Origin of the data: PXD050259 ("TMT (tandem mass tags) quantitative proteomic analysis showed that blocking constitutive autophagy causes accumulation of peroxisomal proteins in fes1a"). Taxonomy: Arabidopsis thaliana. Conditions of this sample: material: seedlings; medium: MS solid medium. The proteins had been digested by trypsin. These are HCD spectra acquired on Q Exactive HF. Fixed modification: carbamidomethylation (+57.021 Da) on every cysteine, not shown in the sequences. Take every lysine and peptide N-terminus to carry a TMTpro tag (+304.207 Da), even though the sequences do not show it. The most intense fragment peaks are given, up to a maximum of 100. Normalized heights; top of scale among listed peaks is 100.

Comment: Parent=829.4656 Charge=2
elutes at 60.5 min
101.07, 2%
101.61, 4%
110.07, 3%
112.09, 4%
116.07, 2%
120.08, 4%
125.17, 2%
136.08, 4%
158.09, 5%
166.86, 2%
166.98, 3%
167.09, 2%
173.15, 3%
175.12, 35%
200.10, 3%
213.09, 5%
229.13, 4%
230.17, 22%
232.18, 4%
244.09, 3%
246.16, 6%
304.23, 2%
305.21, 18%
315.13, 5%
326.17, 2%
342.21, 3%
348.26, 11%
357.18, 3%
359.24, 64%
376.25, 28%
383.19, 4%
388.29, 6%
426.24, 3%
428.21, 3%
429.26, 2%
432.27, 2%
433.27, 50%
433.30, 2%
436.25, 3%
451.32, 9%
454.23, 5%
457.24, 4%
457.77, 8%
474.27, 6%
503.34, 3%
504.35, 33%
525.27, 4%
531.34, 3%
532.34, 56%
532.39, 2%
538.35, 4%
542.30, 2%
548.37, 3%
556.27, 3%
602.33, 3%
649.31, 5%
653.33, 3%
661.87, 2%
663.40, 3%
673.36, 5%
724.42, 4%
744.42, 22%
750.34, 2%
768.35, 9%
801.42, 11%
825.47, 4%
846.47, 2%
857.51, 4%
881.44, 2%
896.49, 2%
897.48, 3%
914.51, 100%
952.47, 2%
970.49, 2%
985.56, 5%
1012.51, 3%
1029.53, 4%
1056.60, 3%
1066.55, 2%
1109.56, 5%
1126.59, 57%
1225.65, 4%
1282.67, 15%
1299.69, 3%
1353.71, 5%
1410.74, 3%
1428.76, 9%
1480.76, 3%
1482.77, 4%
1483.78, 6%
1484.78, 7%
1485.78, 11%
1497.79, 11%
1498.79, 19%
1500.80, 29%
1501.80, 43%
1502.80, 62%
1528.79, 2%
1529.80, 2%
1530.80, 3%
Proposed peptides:
  AGVPDLGAAQDLAR [confident]
PTMs: only the fixed ones; Elemental formula: C65[13C]7H121N19[15N]2O23; Share of listed intensity explained: 62%; Bonds covered: 12 of 13; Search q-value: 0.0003; Precursor neutral mass: 1656.917 Da
What each peak is: imm(Q) = 101.07 | imm(R-NH3) = 112.09 | y1-NH3 = 158.09 | y1 = 175.12 | AQ internal = 200.10 | PD internal = 213.09 | y2-NH3 = 229.13 | QD internal = 244.09 | y2 = 246.16 | tag ion = 305.21 | AQD internal = 315.13 | PDL internal = 326.17 | y3-NH3 = 342.21 | a1 = 348.26 | QDL internal = 357.18 | y3 = 359.24 | b1 = 376.25 | PDLG internal = 383.19 | AQDL internal = 428.21 | b2 = 433.27 | PDLGA internal = 454.23 | y4-NH3 = 457.24 | y4 = 474.27 | a3 = 504.35 | PDLGAA internal = 525.27 | b3 = 532.34 | y5 = 602.33 | y6 = 673.36 | b5 = 744.42 | y8 = 801.42 | b6 = 857.51 | y9-H2O = 896.49 | y9-NH3 = 897.48 | y9 = 914.51 | b8 = 985.56 | y10-NH3 = 1012.51 | y10 = 1029.53 | b9 = 1056.60 | y11-NH3 = 1109.56 | y11 = 1126.59 | y12 = 1225.65 | y13 = 1282.67 | b11 = 1299.69